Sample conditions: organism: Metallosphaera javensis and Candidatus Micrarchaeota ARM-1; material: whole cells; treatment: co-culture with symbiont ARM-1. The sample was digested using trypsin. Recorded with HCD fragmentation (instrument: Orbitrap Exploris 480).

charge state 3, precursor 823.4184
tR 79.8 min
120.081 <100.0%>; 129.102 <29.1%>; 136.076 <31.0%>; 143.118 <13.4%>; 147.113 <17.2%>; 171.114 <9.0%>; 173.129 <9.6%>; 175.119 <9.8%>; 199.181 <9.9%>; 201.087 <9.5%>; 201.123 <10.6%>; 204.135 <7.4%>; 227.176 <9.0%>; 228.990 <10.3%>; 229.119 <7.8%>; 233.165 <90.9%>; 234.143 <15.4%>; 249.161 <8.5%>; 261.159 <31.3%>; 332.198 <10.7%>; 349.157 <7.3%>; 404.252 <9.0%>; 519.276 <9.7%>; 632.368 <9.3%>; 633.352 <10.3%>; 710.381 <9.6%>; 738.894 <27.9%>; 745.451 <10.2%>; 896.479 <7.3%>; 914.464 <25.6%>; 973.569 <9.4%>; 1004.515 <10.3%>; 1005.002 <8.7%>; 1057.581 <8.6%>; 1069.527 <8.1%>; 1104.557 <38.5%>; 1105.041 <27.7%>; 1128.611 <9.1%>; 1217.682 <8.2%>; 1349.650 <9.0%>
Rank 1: FIAESEAEMN[Deamidated]KIMDIIIDAVSK, 85%
Modifications: deamidation on N10; Molecular formula: C108H178N24O37S2; Precursor mass error: +4.4 ppm; Bond coverage: 12 of 21; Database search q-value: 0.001; Precursor neutral mass: 2467.233 Da; Order taken from the database: F1-I2, S5-E6, A7-K11, I12-M13, D14-I15, A19-V20
Fragment assignments: 120.081 F immonium, 129.102 y_1-H2O, 143.118 internal-AV-CO, 147.113 y_1, 171.114 internal-AV, 199.181 internal-II-CO, 201.087 internal-AE, 201.123 internal-DI-CO, 227.176 internal-II, 229.119 internal-DI, 233.165 a_2, 234.143 y_2, 261.159 b_2, 332.198 b_3, 404.252 y_4, 519.276 y_5, 632.368 y_6, 745.451 y_7, 896.479 y_16²⁺, 973.569 y_9, 1004.515 y_18²⁺, 1104.557 y_20²⁺, 1217.682 y_11